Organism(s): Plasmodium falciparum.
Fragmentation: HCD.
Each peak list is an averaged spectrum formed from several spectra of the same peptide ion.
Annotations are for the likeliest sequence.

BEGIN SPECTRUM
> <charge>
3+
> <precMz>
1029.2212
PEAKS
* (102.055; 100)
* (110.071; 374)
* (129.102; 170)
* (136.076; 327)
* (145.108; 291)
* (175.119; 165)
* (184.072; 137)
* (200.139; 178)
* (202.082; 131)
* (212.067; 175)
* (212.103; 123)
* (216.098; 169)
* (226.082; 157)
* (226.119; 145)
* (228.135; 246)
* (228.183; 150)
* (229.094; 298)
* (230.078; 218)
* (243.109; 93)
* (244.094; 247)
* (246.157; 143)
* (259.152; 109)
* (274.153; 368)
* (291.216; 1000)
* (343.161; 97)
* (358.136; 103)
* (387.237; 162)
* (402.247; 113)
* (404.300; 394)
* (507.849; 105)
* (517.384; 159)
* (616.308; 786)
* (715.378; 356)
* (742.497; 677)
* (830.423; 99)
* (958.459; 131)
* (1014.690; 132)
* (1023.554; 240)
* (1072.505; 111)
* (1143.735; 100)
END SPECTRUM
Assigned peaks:
ion	m/z
y1 +K(itraq4)	291.22
y2 +L	404.30
y3 +I	517.38
y5 +PQ	742.50
y6 +K(itraq4)	1014.69
y6^2+	507.85
y7 +E	1143.74
b1 +(itraq4)-E	274.15
b2 +I	387.24
b4 +ND	616.31
b5 +V	715.38
b7 +NE	958.46
b8 +N	1072.51
a1	246.16
precursor-NH3^3+	1023.55
internal SN-H2O	184.07
internal IN-CO	200.14
internal SN	202.08
internal NT	216.10
internal NE-H2O	226.08
internal PQ	226.12
internal IN	228.14
internal NN	229.09
internal ND	230.08
internal NE	244.09
internal IND	343.16
internal NEN	358.14
internal EK(itraq4)	402.25
Imm-E	102.06
whole tag	145.11
Peptide call: (itraq4)-EINDVNENLSNNNTNIEK(itraq4)PQILK(itraq4)
Confidence: 0.99
Mods: an iTRAQ 4-plex tag on the N-terminus, an iTRAQ 4-plex tag on K18 and an iTRAQ 4-plex tag on K23
Molecular formula: C123[13C]9H221N36[15N]3O45